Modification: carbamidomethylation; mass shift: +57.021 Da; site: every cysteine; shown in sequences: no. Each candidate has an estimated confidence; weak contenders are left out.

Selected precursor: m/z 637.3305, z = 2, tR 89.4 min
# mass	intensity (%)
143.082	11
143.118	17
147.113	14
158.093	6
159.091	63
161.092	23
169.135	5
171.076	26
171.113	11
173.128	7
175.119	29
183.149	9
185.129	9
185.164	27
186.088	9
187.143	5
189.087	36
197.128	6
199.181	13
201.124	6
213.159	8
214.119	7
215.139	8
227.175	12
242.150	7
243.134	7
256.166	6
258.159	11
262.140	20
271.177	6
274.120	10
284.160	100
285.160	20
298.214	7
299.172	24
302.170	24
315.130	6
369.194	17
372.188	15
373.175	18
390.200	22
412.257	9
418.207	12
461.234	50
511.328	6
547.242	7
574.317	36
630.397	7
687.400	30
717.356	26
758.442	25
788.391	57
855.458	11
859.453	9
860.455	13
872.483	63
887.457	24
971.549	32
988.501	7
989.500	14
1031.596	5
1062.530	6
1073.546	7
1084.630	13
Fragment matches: 159.091 -> imm. W, 788.391 -> y8, 175.119 -> y1, 717.356 -> y7, 887.457 -> y9, 369.194 -> b3-H2O, 418.207 -> y4, 547.242 -> y5, 173.128 -> a2, 1073.546 -> y10, 242.150 -> int(AGL), 201.124 -> b2, 158.093 -> y1-NH3
Suggested sequence: LSWVAGLEGADR
Estimated confidence: 0.99
Mods: none; Chemical formula: C56H88N16O18; Theoretical neutral mass: 1272.6463 Da; Precursor mass error: +0.2 ppm; Bond coverage: 7 of 11; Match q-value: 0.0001
Apparently also in the isolation window: STLVNALLAQDK (2+), giving 147.113 -> y1, 189.087 -> b2, 262.140 -> y2, 302.170 -> b3, 390.200 -> y3, 461.234 -> y4, 574.317 -> y5, 687.400 -> y6, 758.442 -> y7, 872.483 -> y8, 971.549 -> y9

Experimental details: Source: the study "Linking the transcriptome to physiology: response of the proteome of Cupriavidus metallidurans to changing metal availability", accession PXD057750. This sample is of Cupriavidus metallidurans CH34 origin. Experimental condition: medium: Tris-buffered mineral salt medium with sodium gluconate. The protease used was trypsin. MS2 spectra: HCD, acquired on Orbitrap Exploris 480.